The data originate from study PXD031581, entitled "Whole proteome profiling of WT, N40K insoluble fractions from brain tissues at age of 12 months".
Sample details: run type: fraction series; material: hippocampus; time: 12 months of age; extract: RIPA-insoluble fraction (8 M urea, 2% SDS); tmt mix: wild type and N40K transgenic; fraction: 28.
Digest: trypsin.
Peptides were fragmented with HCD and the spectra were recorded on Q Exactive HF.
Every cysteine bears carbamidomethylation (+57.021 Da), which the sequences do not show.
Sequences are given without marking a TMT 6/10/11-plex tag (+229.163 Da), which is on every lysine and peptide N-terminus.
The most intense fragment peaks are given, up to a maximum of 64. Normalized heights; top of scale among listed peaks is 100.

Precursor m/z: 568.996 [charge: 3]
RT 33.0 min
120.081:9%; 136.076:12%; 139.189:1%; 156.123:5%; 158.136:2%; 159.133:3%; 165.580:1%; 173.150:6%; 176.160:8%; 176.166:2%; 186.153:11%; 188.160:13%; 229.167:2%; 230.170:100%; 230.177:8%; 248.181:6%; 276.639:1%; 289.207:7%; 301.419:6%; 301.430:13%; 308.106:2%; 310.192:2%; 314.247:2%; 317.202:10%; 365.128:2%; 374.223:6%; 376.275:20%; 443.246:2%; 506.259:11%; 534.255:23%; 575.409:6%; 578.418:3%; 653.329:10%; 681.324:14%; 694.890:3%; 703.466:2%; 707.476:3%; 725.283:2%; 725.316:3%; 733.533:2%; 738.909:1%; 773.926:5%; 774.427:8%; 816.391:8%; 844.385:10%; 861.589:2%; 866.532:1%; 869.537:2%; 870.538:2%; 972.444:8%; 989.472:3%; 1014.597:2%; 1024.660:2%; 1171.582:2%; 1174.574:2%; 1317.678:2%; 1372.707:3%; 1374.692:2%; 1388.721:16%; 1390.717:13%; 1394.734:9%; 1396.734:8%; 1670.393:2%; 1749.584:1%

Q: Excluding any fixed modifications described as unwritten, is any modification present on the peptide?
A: No, there is none to report.

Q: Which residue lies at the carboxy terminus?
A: It is lysine (K).

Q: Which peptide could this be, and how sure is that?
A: SGCFYQKK
Confidence: 99%

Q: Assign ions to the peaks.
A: 120.081 = Imm-F; 136.076 = Imm-Y; 230.170 = tag ion; 289.207 = a1; 317.202 = b1; 365.128 = GCF internal; 374.223 = b2; 376.275 = y1; 506.259 = a3; 534.255 = b3; 653.329 = a4; 681.324 = b4; 694.890 = y7++; 733.533 = y2; 816.391 = a5; 844.385 = b5; 861.589 = y3; 972.444 = b6; 1024.660 = y4

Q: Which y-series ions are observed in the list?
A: y1, y2, y3, y4 and y7.

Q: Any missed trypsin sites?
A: 1 missed: after K7.

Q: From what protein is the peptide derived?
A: Myelin-associated oligodendrocyte basic protein (Mobp, Q9D2P8), residues 49 to 56.

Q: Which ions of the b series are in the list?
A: b1, b2, b3, b4, b5 and b6.